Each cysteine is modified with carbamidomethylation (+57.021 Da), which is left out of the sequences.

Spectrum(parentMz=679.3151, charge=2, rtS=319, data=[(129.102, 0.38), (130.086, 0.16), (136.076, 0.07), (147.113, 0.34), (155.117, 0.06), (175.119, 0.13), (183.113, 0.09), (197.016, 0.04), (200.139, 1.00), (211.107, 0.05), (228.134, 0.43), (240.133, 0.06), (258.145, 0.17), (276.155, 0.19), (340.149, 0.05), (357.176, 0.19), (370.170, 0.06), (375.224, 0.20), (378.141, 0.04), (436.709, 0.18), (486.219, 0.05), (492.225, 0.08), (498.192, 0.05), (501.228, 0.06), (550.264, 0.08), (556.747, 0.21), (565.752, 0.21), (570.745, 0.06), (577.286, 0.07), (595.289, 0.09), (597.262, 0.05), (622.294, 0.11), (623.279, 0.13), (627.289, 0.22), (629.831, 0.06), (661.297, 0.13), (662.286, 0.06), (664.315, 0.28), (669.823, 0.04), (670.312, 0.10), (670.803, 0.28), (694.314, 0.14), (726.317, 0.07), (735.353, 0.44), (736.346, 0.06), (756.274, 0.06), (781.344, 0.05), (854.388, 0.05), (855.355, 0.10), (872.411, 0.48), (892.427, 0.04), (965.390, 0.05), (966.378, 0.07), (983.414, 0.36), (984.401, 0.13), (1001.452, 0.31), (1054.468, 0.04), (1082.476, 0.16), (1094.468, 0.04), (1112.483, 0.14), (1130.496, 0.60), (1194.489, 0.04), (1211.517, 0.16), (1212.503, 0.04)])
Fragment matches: 147.113 is y1 | 276.155 is y2 | 375.224 is y3 | 577.286 is y5 | 664.315 is y6 | 735.353 is y7 | 872.411 is y8 | 436.709 is y8^2+ | 1001.452 is y9 | 501.228 is y9^2+ | 1130.496 is y10 | 565.752 is y10^2+ | 622.294 is y11^2+ | 228.134 is b2 | 357.176 is b3 | 486.219 is b4 | 623.279 is b5 | 694.314 is b6 | 781.344 is b7 | 983.414 is b9 | 1082.476 is b10 | 1211.517 is b11 | 129.102 is y1-18 | 130.086 is y1-17 | 258.145 is y2-18 | 492.225 is y9-18^2+ | 1112.483 is y10-18 | 556.747 is y10-18^2+ | 211.107 is b2-17 | 340.149 is b3-17 | 965.390 is b9-18 | 966.378 is b9-17 | 1194.489 is b11-17 | 597.262 is b11-18^2+ | 200.139 is a2 | 670.312 is prec-18^2+ | 670.803 is prec-17^2+
Leading candidate: NIEEHASSDVEK
Posterior probability: 99%
Modifications: none | Theoretical neutral mass: 1356.6157 Da | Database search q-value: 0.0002 | Neutral mass: 1356.616 Da | Stretches of unproven order: S8-D9

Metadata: Protein digestion was performed with trypsin. Fragmentation | HCD.